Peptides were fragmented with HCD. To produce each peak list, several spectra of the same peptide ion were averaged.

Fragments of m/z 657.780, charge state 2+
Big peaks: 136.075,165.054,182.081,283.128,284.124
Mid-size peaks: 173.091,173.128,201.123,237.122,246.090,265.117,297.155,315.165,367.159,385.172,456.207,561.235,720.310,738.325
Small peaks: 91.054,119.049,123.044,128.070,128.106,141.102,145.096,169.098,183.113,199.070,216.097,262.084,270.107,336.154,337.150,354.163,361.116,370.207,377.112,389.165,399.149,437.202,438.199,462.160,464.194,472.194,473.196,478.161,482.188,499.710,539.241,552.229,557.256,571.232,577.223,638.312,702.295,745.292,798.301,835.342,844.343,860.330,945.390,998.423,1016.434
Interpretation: VTNM[Oxidation]DPADTATY
Match confidence: 0.99
Modified residues: oxidation on M4
Share of listed intensity explained: 72%
Bond coverage: 7 of 11
Order not fixed by the main ion series: V1-T2, M4-D5, P6-D8
Ion assignments: {"y1": 182.081, "y2": 283.128, "Imm-Y": 136.075, "int DPA": 284.124, "b2": 201.123, "a2": 173.128, "int TA": 173.091, "b3": 315.165, "y7-H2O": 720.310, "y2-H2O": 265.117, "b3-H2O": 297.155, "y7": 738.325, "int PADT": 385.172, "int PADTA": 456.207, "b5": 577.223, "int TN": 216.097, "int TA-CO": 145.096, "int PA": 169.098, "y3-H2O": 336.154, "int DPAD": 399.149, "y8-H2O": 835.342, "int PADTAT": 557.256, "int PA-CO": 141.102, "int NM[Oxidation]D": 377.112, "b2-H2O": 183.113, "int DTAT": 389.165, "y4-H2O": 437.202, "y3": 354.163, "y5-H2O": 552.229, "int TNM[Oxidation]D": 478.161, "int NM[Oxidation]": 262.084, "b8": 860.330}